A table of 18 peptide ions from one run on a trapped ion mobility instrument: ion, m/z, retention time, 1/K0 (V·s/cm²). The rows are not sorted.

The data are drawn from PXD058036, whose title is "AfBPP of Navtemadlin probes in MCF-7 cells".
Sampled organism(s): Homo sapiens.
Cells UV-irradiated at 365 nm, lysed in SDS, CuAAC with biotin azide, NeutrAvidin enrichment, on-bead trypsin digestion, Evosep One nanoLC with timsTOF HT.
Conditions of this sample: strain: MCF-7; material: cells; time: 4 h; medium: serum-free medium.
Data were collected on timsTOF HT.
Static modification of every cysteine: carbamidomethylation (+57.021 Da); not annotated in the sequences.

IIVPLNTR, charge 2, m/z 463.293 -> 1/K0 0.858, RT 9.5 min
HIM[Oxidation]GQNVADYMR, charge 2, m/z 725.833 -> 1/K0 0.970, RT 7.6 min
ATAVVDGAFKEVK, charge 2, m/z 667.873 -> 1/K0 0.994, RT 7.8 min
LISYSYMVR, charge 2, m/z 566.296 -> 1/K0 0.878, RT 11.7 min
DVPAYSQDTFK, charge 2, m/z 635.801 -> 1/K0 0.917, RT 8.2 min
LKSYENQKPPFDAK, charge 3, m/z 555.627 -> 1/K0 0.852, RT 6.3 min
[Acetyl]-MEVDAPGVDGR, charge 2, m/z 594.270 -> 1/K0 0.887, RT 10.9 min
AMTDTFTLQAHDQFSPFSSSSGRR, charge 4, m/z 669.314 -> 1/K0 0.901, RT 14.0 min
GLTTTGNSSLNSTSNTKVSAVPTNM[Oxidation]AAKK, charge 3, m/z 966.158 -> 1/K0 1.038, RT 11.2 min
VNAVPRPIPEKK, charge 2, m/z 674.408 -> 1/K0 0.994, RT 5.0 min
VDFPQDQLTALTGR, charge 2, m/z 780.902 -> 1/K0 1.031, RT 20.2 min
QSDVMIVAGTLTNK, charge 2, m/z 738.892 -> 1/K0 1.001, RT 13.4 min
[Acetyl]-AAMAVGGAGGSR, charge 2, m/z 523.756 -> 1/K0 0.884, RT 7.5 min
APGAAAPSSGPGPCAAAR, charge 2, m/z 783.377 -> 1/K0 0.969, RT 4.8 min
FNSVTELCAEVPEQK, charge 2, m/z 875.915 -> 1/K0 1.067, RT 11.6 min
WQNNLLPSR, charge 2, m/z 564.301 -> 1/K0 0.897, RT 9.5 min
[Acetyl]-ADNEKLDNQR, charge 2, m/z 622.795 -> 1/K0 0.904, RT 3.7 min
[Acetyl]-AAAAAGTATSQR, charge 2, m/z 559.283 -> 1/K0 0.899, RT 5.0 min